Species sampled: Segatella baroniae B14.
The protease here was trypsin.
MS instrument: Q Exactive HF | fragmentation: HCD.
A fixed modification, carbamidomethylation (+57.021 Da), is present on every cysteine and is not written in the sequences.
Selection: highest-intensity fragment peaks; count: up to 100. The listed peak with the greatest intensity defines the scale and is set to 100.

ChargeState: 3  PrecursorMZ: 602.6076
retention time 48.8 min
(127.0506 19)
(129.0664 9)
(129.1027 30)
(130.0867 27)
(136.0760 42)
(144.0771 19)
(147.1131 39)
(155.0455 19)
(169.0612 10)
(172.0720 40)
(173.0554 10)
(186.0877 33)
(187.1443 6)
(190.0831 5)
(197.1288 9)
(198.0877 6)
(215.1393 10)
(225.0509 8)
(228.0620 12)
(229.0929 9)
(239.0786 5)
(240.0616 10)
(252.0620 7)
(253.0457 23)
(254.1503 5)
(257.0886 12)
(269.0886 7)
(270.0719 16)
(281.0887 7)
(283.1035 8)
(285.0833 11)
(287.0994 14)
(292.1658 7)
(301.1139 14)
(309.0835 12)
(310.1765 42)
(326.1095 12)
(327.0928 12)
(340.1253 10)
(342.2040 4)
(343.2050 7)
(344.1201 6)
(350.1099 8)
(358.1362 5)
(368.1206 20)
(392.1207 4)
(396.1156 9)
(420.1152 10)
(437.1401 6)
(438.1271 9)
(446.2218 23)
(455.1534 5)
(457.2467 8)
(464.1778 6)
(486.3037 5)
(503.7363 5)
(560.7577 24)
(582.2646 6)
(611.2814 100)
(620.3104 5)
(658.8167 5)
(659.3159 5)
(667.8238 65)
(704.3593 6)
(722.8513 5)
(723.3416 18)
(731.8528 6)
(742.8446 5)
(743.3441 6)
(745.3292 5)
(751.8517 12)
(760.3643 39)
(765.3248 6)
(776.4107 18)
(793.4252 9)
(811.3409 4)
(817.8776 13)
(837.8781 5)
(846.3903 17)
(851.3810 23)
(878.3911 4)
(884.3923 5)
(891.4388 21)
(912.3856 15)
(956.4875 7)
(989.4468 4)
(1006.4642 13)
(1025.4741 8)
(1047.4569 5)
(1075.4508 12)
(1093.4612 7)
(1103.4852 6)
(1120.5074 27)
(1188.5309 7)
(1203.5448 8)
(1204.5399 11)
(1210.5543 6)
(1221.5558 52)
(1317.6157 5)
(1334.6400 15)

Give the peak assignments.
147.11 = y1, 310.18 = y2, 457.25 = y3, 620.31 = y4, 776.41 = y5, 891.44 = y6, 446.22 = y6^2, 1006.46 = y7, 503.74 = y7^2, 1120.51 = y8, 560.76 = y8^2, 1221.56 = y9, 611.28 = y9^2, 1334.64 = y10, 667.82 = y10^2, 731.85 = y11^2, 760.36 = y12^2, 817.88 = y13^2, 846.39 = y14^2, 172.07 = b2, 287.10 = b3, 344.12 = b4, 129.10 = y1-H2O, 130.09 = y1-NH3, 292.17 = y2-H2O, 989.45 = y7-NH3, 1103.49 = y8-NH3, 1203.54 = y9-H2O, 1204.54 = y9-NH3, 1317.62 = y10-NH3, 658.82 = y10-H2O^2, 659.32 = y10-NH3^2, 722.85 = y11-H2O^2, 723.34 = y11-NH3^2, 751.85 = y12-NH3^2, 837.88 = y14-NH3^2, 155.05 = b2-NH3, 269.09 = b3-H2O, 270.07 = b3-NH3, 326.11 = b4-H2O, 327.09 = b4-NH3, 455.15 = b5-NH3, 144.08 = a2, 173.06 = internal-GD, 186.09 = internal-GQ, 187.14 = internal-IT-CO, 197.13 = internal-IT-H2O, 215.14 = internal-IT, 301.11 = internal-DGQ, 358.14 = internal-GDGQ, 582.26 = internal-DRYF, 136.08 = Imm-Y

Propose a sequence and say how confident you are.
1. NGDGQITNDDRYFYK, firm, 99%

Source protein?
Outer membrane protein (PBR_0332, D8DXY3), residues 858 to 872.

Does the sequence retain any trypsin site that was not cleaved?
Missed after R11; count 1.

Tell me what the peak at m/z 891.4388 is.
The ion at m/z 891.4388 is y6, corresponding to the last 6 residues (DRYFYK), charge 1+.

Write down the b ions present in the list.
b2, b3 and b4.